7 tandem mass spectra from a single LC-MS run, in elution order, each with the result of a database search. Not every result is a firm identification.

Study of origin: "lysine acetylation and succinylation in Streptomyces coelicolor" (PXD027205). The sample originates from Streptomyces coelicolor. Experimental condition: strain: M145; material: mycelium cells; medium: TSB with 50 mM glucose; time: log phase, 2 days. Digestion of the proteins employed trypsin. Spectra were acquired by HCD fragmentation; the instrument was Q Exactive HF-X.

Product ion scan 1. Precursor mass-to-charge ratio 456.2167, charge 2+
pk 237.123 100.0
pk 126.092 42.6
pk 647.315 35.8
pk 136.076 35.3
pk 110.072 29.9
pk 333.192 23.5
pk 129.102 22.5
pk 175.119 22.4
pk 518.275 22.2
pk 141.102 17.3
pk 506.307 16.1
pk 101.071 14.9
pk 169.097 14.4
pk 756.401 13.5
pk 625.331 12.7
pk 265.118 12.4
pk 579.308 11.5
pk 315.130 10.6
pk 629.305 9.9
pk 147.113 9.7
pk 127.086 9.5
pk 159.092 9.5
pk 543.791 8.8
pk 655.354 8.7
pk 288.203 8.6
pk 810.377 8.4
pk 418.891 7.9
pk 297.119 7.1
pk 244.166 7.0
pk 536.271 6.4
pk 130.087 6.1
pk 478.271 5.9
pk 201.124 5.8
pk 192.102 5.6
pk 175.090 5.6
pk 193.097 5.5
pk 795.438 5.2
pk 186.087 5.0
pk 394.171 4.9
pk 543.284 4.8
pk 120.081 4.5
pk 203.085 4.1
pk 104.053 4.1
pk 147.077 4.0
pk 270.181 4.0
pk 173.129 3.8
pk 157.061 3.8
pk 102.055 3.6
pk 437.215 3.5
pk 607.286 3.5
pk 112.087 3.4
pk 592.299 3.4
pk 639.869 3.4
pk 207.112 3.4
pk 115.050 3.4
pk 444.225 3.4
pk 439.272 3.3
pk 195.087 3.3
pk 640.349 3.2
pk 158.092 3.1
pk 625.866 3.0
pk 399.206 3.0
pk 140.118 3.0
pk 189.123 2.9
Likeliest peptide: TYEGQWK
Est. probability: 85%
Close rivals: n/a
Matched peaks: 101.071 [imm Q]; 102.055 [imm E]; 129.102 [y1-H2O]; 130.087 [y1-NH3]; 136.076 [imm Y]; 147.113 [y1]; 159.092 [imm W]; 237.123 [a2]; 265.118 [b2]; 297.119 [int(EGQ-H2O)]; 315.130 [int(EGQ)]; 333.192 [y2]; 444.225 [y3-NH3]; 518.275 [y4]; 629.305 [y5-H2O]; 647.315 [y5]; 810.377 [y6]

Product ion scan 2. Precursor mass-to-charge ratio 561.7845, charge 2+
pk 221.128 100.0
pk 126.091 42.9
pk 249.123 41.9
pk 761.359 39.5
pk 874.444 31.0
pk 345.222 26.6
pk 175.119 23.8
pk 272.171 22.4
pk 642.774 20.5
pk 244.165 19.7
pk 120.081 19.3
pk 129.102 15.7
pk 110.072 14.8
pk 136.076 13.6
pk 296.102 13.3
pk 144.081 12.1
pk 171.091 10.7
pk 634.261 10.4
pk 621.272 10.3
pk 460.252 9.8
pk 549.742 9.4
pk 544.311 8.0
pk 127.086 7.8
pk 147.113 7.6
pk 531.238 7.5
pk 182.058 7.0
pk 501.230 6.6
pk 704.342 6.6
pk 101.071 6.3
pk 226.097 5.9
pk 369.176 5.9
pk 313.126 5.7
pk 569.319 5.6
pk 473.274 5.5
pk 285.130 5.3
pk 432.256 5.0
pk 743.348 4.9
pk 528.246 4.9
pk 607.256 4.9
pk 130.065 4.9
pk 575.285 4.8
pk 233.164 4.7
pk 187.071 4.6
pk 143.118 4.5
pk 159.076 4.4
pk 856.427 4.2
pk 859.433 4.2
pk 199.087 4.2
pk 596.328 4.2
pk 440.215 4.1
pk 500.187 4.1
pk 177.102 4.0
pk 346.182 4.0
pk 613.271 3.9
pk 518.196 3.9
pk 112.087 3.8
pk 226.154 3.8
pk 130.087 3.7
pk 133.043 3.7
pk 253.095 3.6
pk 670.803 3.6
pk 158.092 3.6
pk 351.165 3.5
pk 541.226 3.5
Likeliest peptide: TFLGC(cam)AGATPK
Est. probability: 99%
Close rivals: n/a
Matched peaks: 120.081 [imm F]; 129.102 [y1-H2O]; 130.087 [y1-NH3]; 133.043 [imm C(cam)]; 147.113 [y1]; 221.128 [a2]; 226.154 [y2-H2O]; 244.165 [y2]; 249.123 [b2]; 473.274 [y5]; 544.311 [y6]; 704.342 [y7]; 743.348 [y8-H2O]; 761.359 [y8]; 856.427 [y9-H2O]; 874.444 [y9]

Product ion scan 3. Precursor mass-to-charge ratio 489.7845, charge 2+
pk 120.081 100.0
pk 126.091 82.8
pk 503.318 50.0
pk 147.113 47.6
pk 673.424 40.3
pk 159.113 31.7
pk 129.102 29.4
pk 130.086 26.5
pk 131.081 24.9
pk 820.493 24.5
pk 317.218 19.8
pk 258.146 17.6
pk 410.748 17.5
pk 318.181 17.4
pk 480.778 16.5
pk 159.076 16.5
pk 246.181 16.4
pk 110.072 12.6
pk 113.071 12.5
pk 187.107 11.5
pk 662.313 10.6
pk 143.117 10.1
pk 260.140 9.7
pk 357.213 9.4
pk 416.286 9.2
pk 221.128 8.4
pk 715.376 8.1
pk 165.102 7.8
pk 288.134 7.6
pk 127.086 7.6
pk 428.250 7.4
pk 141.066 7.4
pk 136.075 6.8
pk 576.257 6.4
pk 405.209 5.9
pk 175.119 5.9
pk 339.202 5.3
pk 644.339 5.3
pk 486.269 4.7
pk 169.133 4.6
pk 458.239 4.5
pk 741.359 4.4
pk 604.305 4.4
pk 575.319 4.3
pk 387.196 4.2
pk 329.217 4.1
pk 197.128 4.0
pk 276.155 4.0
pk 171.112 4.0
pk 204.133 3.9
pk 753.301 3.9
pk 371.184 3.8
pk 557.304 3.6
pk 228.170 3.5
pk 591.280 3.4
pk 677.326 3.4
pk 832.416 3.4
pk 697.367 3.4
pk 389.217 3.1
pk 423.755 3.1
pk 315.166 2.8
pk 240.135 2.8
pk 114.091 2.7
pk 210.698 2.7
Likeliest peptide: GTFK(ac)SVAVK
Est. probability: 99%
Close rivals: n/a
Matched peaks: 120.081 [imm F]; 126.091 [imm K(ac)-NH3]; 129.102 [y1-H2O]; 130.086 [y1-NH3]; 131.081 [a2]; 141.066 [b2-H2O]; 143.117 [imm K(ac)]; 147.113 [y1]; 159.076 [b2]; 159.113 [int(SV-CO)]; 171.112 [int(VA)]; 187.107 [int(SV)]; 228.170 [y2-H2O]; 240.135 [int(K(ac)S-H2O)]; 246.181 [y2]; 258.146 [int(K(ac)S)]; 288.134 [b3-H2O]; 317.218 [y3]; 318.181 [int(FK(ac))]; 339.202 [int(K(ac)SV-H2O)]; 357.213 [int(K(ac)SV)]; 405.209 [int(FK(ac)S)]; 410.748 [y7++]; 416.286 [y4]; 428.250 [int(K(ac)SVA)]; 458.239 [b4-H2O]; 480.778 [precursor-H2O++]; 503.318 [y5]; 644.339 [b6-H2O]; 673.424 [y6]; 715.376 [b7-H2O]; 820.493 [y7]

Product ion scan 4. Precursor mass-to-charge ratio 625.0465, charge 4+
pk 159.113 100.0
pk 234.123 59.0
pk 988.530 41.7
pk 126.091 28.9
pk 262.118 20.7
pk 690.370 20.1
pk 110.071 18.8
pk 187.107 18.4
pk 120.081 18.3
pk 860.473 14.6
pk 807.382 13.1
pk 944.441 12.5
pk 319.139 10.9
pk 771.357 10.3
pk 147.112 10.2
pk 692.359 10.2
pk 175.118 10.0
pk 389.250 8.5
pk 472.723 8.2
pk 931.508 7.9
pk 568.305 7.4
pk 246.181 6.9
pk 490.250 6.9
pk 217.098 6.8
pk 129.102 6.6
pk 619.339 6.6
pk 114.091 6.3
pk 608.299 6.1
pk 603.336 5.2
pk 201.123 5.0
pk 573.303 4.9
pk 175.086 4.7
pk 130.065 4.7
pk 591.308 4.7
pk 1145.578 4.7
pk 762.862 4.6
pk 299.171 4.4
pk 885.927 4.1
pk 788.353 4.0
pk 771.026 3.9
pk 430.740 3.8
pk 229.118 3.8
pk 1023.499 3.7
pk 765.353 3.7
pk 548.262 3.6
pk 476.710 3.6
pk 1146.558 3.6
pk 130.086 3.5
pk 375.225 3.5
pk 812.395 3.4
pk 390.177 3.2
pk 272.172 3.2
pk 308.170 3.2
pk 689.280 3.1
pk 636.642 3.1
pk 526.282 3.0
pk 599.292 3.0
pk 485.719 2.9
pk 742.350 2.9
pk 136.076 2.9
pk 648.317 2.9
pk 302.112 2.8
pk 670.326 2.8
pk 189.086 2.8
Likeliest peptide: no confident match

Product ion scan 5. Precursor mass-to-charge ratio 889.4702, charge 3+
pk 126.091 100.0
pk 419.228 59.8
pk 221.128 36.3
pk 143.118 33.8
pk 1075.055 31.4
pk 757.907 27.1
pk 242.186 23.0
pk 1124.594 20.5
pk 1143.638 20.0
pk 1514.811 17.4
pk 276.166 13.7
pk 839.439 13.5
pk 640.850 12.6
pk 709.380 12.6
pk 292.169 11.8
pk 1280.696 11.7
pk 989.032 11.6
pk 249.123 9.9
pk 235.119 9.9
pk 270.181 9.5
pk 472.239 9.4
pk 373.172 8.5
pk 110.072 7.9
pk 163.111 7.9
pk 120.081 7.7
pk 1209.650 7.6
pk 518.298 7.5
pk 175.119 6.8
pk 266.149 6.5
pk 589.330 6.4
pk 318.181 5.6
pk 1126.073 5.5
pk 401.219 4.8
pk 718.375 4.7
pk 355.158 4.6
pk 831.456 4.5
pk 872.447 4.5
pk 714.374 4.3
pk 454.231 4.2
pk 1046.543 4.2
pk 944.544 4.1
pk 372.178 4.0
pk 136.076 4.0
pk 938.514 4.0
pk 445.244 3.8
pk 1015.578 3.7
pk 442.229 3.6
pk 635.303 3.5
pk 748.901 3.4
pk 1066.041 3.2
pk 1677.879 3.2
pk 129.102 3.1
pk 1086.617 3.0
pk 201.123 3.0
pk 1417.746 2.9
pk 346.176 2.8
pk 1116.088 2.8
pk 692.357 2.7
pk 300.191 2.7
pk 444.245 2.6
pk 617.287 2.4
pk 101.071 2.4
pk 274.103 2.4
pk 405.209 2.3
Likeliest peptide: TFK(ac)VGDTVVYPHHGAALIEAIETR
Est. probability: 99%
Close rivals: n/a
Matched peaks: 110.072 [imm H]; 120.081 [imm F]; 126.091 [imm K(ac)-NH3]; 136.076 [imm Y]; 143.118 [imm K(ac)]; 175.119 [y1]; 201.123 [int(TV)]; 221.128 [a2]; 235.119 [int(PH)]; 242.186 [int(K(ac)V-CO)]; 249.123 [b2]; 270.181 [int(K(ac)V)]; 274.103 [int(GDT)]; 276.166 [y2]; 300.191 [int(TVV)]; 318.181 [int(FK(ac))]; 372.178 [int(PHH)]; 373.172 [int(VGDT)]; 401.219 [b3-H2O]; 405.209 [y3]; 419.228 [b3]; 442.229 [int(K(ac)VGD)]; 518.298 [b4]; 589.330 [y5]; 640.850 [y12++]; 709.380 [y13++]; 718.375 [y6]; 748.901 [y14-H2O++]; 757.907 [y14++]; 831.456 [y7]; 839.439 [y15++]; 872.447 [b8-H2O]; 938.514 [y17++]; 944.544 [y8]; 989.032 [y18++]; 1015.578 [y9]; 1046.543 [y19++]; 1066.041 [b20-H2O++]; 1075.055 [b20++]; 1086.617 [y10]; 1116.088 [y21-NH3++]; 1124.594 [y21++]; 1143.638 [y11]; 1209.650 [y22++]; 1280.696 [y12]; 1417.746 [y13]; 1514.811 [y14]; 1677.879 [y15]

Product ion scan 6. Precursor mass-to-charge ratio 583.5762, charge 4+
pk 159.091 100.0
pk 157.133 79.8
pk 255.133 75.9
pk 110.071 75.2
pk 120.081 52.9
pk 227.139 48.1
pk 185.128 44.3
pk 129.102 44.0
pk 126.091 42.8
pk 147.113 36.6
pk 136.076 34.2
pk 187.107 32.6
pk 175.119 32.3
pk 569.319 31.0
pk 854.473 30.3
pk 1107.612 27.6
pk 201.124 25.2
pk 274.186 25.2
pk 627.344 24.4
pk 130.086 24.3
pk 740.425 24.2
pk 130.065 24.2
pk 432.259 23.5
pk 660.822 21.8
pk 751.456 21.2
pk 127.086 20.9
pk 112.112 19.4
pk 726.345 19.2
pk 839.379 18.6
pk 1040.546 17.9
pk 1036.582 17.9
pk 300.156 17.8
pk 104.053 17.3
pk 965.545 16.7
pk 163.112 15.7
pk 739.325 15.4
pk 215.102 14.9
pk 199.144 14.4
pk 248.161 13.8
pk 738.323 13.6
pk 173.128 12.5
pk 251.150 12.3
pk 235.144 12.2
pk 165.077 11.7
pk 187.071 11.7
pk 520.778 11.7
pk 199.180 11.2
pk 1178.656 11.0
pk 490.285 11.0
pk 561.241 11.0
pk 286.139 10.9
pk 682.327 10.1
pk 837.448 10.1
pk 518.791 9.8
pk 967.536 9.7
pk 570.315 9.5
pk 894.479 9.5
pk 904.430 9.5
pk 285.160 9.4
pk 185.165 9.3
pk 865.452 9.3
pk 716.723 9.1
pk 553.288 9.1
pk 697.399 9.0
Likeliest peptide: LADVLRPK(ac)VDAAWNLHELTK
Est. probability: 90%
Close rivals: n/a
Matched peaks: 110.071 [imm H]; 126.091 [imm K(ac)-NH3]; 129.102 [y1-H2O]; 130.086 [y1-NH3]; 147.113 [y1]; 157.133 [a2]; 159.091 [imm W]; 185.128 [b2]; 248.161 [y2]; 286.139 [int(ADV)]; 300.156 [b3]; 490.285 [y4]; 520.778 [y8++]; 627.344 [y5]; 740.425 [y6]; 837.448 [y7-NH3]; 854.473 [y7]; 1040.546 [y8]

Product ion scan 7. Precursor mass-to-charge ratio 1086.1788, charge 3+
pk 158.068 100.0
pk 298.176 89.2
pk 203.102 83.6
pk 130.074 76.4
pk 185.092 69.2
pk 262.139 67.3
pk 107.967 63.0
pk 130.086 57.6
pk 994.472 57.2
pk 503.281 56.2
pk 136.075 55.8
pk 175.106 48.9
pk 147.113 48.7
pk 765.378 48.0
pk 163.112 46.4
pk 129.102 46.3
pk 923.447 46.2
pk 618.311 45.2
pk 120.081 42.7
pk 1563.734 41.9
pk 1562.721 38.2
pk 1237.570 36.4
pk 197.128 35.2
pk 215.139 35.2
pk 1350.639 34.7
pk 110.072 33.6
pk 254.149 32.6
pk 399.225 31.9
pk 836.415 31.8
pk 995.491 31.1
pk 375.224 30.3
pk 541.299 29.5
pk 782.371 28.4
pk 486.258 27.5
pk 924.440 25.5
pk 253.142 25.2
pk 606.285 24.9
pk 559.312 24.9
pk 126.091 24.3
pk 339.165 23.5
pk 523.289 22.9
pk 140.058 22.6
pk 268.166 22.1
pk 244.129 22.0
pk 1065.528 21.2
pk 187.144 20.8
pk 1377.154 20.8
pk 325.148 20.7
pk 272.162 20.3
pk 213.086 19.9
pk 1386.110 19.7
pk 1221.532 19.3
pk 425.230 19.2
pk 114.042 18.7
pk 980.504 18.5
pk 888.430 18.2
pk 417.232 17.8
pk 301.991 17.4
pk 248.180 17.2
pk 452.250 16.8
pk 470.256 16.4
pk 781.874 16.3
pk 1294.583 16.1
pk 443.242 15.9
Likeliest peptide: no reliable match